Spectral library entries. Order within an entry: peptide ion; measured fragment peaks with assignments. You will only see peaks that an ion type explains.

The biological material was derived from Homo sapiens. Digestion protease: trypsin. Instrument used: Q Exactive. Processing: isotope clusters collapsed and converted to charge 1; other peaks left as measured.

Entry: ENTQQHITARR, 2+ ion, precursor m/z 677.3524
- 110.0720;4 <imm. H>
- 112.0876;2 <imm. R-NH3>
- 157.1087;1 <y1-H2O>
- 175.1193;10 <y1>
- 244.0928;2 <b2>
- 327.1305;1 <b3-H2O>
- 486.2793;4 <y4-NH3>
- 599.3632;2 <y5-NH3>
- 736.4214;2 <y6-NH3>
- 738.3157;1 <b6>
- 753.4436;1 <y6>
- 864.4722;3 <y7-NH3>
- 1179.5763;2 <b10>
- 1207.6235;1 <y10-NH3>
- 1224.6622;5 <y10>
- 1353.6971;100 <p>
Match confidence: 0.99

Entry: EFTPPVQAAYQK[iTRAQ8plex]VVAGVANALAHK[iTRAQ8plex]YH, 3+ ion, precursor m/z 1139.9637
- 110.0723;10 <imm. H>
- 249.1246;8 <a2>
- 259.1095;3 <b2-H2O>
- 277.1198;5 <b2>
- 294.1826;5 <internal PPV>
- 305.2121;5 <whole tag>
- 325.1876;2 <internal PVQ>
- 360.1576;2 <b3-H2O>
- 422.2416;5 <internal PPVQ>
- 493.2795;3 <internal PPVQA>
- 564.3154;3 <internal PPVQAA>
- 751.4422;6 <y3>
- 888.4987;6 <y4>
- 959.5479;4 <y5>
- 1072.6151;3 <y6>
- 1143.6415;3 <y7>
- 1256.6733;3 <b22-H2O++>
- 1328.7490;3 <y9>
- 1472.3545;3 <y22++>
- 1472.8435;7 <y22++ iso1>
- 1520.8700;3 <y23++>
- 1555.8579;4 <y12>
- 2186.2883;3 <y15>
- 2477.4026;4 <y17>
- 2548.4175;3 <y18>
- 2619.5137;6 <y19>
- 2846.5918;4 <y21>
- 2943.6680;6 <y22>
- 3023.6973;4 <y23-NH3>
- 3040.7429;100 <y23>
- 3417.8962;7 <p>
Match confidence: 0.99

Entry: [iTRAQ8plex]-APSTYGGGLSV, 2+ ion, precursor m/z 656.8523
- 136.0760;24 <imm. Y>
- 187.1081;6 <y2-H2O>
- 201.1247;7 <internal LS>
- 205.1187;34 <y2>
- 237.1235;11 <internal TY-CO>
- 258.1443;4 <internal GLS>
- 265.1192;4 <internal TY>
- 305.2101;12 <whole tag>
- 348.2538;5 <a1>
- 376.2488;100 <b1>
- 542.3229;5 <b3-H2O>
- 560.3337;6 <b3>
- 563.2464;4 <internal PSTYGG>
- 643.3708;16 <b4-H2O>
- 661.3833;18 <b4>
- 796.4515;4 <a5>
- 806.4358;13 <b5-H2O>
- 824.4453;13 <b5>
- 881.4695;13 <b6>
- 938.4871;9 <b7>
- 967.5166;4 <a8>
- 995.5106;66 <b8>
- 1080.5964;6 <a9>
- 1108.5941;6 <b9>
Match confidence: 0.99